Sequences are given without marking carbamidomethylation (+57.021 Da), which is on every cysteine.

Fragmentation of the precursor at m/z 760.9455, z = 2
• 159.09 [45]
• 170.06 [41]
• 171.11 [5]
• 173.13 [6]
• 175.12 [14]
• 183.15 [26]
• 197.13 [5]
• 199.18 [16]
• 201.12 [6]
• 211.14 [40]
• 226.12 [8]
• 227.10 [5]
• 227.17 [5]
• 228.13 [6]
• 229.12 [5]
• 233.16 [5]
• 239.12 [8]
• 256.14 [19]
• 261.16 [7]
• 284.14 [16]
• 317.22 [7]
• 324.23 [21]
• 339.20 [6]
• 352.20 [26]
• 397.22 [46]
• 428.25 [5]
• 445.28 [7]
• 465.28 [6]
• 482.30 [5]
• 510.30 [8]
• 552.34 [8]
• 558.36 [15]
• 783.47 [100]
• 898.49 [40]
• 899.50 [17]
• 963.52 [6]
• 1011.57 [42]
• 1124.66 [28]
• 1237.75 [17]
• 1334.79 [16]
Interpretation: WPLLIDPQIQGIK
Probability: 0.99
Not ruled out: nothing close
Mods: none
Monoisotopic mass: 1519.8762 Da
Intensity explained: 79%
Bond coverage: 9 of 12
Measured neutral mass: 1519.876 Da
Order not shown by the fragments: P7-Q8, G11-K13
Annotation: immonium W (159.09), internal GI (171.11), internal PL-CO (183.15), internal LL-CO (199.18), internal ID-CO (201.12), internal PL (211.14), internal PQ (226.12), internal LL (227.17), internal ID (229.12), a2 (256.14), b2 (284.14), y3 (317.22), internal PLL (324.23), internal PQI (339.20), b3 (397.22), y4-NH3 (428.25), y4 (445.28), b4 (510.30), internal PLLID (552.34), y5 (558.36), y7 (783.47), y8 (898.49), b8 (963.52), y9 (1011.57), y10 (1124.66), y11 (1237.75), y12 (1334.79)

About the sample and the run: Proteolysis was carried out with trypsin. The instrument in this experiment was Q Exactive.